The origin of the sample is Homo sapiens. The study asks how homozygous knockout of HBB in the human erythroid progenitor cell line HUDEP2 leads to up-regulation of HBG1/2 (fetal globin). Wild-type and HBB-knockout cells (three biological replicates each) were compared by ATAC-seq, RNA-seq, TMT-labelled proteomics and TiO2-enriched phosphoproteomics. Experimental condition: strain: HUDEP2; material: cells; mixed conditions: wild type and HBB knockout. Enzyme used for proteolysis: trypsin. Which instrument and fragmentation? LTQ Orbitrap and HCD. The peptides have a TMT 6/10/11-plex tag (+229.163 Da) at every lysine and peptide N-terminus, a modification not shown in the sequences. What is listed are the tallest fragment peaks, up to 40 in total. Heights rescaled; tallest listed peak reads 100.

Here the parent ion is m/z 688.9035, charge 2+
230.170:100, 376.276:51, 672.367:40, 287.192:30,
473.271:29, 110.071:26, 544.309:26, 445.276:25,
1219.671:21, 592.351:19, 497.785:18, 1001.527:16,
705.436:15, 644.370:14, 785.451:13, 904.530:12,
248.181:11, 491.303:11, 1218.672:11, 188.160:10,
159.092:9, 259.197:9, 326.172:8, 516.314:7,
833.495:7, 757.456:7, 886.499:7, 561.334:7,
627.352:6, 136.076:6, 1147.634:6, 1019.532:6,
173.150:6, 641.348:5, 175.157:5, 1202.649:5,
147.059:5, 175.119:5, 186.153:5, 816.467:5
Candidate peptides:
  GWAQLTDK, 99%
PTMs: only the fixed ones
Elemental formula: C57[13C]8H103N13[15N]2O17
Monoisotopic mass: 1375.7865 Da
Bond coverage: 7 of 7
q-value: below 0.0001
Protein: U5 small nuclear ribonucleoprotein 200 kDa helicase (SNRNP200, O75643)
Taxon: Homo sapiens
Precursor neutral mass: 1375.792 Da
Peak labels:
  230.170 intact tag
  376.276 y1+
  672.367 b4+
  287.192 b1+
  473.271 b2+
  544.309 b3+
  445.276 a2+
  592.351 y3+
  1001.527 b7+
  705.436 y4+
  644.370 a4+
  785.451 b5+
  904.530 y6+
  491.303 y2+
  159.092 W immonium
  259.197 a1+
  516.314 a3+
  833.495 y5+
  757.456 a5+
  886.499 b6+
  816.467 y5-NH3+